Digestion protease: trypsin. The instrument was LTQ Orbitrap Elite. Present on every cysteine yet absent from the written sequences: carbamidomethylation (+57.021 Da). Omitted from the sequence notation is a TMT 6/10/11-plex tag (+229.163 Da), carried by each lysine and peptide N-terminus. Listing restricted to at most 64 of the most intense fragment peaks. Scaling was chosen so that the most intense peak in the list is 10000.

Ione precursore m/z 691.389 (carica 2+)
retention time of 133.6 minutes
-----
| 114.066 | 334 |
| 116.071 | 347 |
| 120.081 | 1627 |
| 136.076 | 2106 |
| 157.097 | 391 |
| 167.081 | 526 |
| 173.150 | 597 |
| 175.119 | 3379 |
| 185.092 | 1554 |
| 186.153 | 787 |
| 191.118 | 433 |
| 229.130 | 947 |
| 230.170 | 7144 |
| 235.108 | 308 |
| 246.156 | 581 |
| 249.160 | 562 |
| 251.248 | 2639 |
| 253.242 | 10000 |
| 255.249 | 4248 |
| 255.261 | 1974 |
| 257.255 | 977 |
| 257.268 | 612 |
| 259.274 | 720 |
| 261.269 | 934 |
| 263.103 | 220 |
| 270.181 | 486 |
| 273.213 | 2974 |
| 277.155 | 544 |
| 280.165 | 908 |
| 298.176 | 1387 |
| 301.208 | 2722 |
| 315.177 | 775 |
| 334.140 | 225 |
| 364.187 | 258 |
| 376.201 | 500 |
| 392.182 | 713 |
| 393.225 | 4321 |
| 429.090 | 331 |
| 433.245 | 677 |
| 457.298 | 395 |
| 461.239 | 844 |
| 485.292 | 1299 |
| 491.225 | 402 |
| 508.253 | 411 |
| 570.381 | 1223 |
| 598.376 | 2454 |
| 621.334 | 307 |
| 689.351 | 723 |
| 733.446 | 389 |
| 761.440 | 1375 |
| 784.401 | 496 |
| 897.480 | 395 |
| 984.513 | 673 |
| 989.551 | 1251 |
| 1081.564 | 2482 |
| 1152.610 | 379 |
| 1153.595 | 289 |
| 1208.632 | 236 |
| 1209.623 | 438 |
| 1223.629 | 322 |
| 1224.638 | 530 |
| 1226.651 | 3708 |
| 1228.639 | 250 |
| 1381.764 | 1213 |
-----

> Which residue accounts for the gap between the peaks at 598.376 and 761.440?
For a gap of 163.064, the match is tyrosine (Y), with residue mass 163.063.

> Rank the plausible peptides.
APSIYLDFAR
Confidence: very high, 99%
Close rivals: none

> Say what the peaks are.
m/z 175.119: y1
m/z 246.156: y2
m/z 393.225: y3
m/z 508.253: y4
m/z 621.334: y5
m/z 784.401: y6
m/z 897.480: y7
m/z 984.513: y8
m/z 1081.564: y9
m/z 301.208: b1
m/z 485.292: b3
m/z 598.376: b4
m/z 761.440: b5
m/z 989.551: b7
m/z 229.130: y2-NH3
m/z 376.201: y3-NH3
m/z 491.225: y4-NH3
m/z 273.213: a1
m/z 457.298: a3
m/z 570.381: a4
m/z 733.446: a5
m/z 1381.764: precursor
m/z 280.165: int(PSI-H2O)
m/z 298.176: int(PSI)
m/z 334.140: int(DFA)
m/z 364.187: int(SIY)
m/z 392.182: int(YLD)
m/z 461.239: int(PSIY)
m/z 689.351: int(PSIYLD)
m/z 120.081: immonium F
m/z 136.076: immonium Y
m/z 230.170: cleaved tag

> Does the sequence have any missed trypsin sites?
It has none.

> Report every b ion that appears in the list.
b1, b3, b4, b5 and b7.

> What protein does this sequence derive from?
Triosephosphate isomerase (A0A3Q2DS92), residues 63 to 72 (other genes whose proteins hold it: 1).